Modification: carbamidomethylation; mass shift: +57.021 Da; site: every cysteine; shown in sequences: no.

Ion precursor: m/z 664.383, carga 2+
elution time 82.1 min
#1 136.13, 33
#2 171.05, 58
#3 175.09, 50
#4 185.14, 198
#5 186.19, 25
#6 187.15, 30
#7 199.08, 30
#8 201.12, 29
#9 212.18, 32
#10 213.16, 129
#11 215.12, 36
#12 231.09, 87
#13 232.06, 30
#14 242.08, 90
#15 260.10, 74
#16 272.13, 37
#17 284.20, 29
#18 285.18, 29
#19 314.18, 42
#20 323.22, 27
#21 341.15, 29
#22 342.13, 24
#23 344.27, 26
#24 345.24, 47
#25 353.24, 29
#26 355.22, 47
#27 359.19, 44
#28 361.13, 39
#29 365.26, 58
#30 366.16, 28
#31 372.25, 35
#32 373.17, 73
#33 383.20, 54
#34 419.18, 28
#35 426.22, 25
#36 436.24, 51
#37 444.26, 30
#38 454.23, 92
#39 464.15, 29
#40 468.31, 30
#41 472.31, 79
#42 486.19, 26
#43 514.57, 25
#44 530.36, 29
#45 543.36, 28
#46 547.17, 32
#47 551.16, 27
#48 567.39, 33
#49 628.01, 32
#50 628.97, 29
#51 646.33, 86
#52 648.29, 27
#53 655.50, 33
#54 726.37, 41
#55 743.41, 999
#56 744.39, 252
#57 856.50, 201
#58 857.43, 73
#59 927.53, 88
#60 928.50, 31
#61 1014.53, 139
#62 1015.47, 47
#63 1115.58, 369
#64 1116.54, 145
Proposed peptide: VITSAIPVSVGER, 99%
Chemical formula: C58H102N16O19
Monoisotopic mass: 1326.7507 Da
Cleavages seen: 9 of 12
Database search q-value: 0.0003
Annotation: 175.09 (y1), 361.13 (y3), 547.17 (y5), 646.33 (y6), 743.41 (y7), 372.25 (y7^2), 856.50 (y8), 927.53 (y9), 1014.53 (y10), 1115.58 (y11), 213.16 (b2), 314.18 (b3), 472.31 (b5), 726.37 (y7-NH3), 383.20 (b4-H2O), 454.23 (b5-H2O), 567.39 (b6-H2O), 185.14 (a2), 373.17 (a4), 444.26 (a5), 744.39 (y7+i), 857.43 (y8+i), 928.50 (y9+i), 1015.47 (y10+i), 1116.54 (y11+i)

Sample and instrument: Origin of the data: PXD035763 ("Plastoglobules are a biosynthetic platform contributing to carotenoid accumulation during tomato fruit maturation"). The sample was obtained from Solanum lycopersicum. Sample conditions: strain: Micro-Tom; material: fruit plastoglobules. Cleavage enzyme: trypsin. MS used: Orbitrap Exploris 480. Low-resolution MS/MS; allow 0.5 m/z on fragment masses.